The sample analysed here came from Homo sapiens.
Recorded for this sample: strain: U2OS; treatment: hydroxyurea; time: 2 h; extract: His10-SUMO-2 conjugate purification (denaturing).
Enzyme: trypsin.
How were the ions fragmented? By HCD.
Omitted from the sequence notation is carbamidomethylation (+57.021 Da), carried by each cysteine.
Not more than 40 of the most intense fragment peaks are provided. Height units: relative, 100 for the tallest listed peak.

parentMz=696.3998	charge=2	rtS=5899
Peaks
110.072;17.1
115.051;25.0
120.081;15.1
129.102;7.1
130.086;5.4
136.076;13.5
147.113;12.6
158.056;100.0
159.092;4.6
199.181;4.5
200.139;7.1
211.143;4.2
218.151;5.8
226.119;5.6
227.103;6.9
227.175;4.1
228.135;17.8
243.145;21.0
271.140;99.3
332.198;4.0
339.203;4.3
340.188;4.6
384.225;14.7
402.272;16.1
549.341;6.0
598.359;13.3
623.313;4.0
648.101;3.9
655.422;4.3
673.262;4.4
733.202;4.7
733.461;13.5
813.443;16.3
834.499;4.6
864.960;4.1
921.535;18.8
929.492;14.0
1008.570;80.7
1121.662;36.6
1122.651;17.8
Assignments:
mz,ion
147.113,y1+
218.151,y2+
402.272,y4+
549.341,y5+
733.461,y7+
834.499,y8+
921.535,y9+
1008.570,y10+
1121.662,y11+
158.056,b1+
271.140,b2+
384.225,b3+
129.102,y1-H2O+
130.086,y1-NH3+
200.139,y2-H2O+
243.145,a2+
199.181,internal II-CO
227.175,internal II
332.198,internal ALF
120.081,Imm-F
Likeliest peptide: [Carbamyl]-NIISSTALFLAAK - 99%
Error: +2.2 ppm
Intensity explained: 71%
Cleavages seen: 10 of 12
Measured neutral mass: 1390.785 Da
Stretches of unproven order: A7-L8, L10-A11